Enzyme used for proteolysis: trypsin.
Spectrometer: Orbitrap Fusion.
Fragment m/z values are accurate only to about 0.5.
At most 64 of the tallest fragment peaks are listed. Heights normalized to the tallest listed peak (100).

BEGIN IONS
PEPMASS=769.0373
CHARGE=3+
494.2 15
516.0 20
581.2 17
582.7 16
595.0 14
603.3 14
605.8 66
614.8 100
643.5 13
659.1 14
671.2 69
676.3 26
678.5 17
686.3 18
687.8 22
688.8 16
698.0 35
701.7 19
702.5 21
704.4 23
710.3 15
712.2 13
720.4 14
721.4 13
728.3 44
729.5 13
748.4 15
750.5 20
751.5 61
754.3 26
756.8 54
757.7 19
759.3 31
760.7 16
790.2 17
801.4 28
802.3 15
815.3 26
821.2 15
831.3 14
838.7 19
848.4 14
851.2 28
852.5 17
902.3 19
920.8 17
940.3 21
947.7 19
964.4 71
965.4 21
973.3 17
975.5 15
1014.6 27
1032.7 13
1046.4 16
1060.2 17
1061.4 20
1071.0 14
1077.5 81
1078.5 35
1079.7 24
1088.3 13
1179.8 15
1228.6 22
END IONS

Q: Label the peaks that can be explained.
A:
- 494.2: y4
- 581.2: y5
- 614.8: y12^2
- 671.2: y13^2
- 702.5: b13^2
- 710.3: y6-H2O
- 720.4: b6
- 728.3: y6
- 729.5: y6 13C
- 815.3: y7
- 902.3: y8
- 964.4: b8
- 965.4: b8 13C
- 973.3: y9
- 1061.4: y19^2
- 1077.5: b9
- 1078.5: b9 13C
- 1228.6: y12

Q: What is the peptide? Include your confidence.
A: {"LAMQEFMILPTGASSFSEAM(ox)K": "confident, 99%"}

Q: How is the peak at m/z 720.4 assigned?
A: The peak at m/z 720.4 belongs to b6, i.e. the first 6 residues (LAMQEF), charge 1+.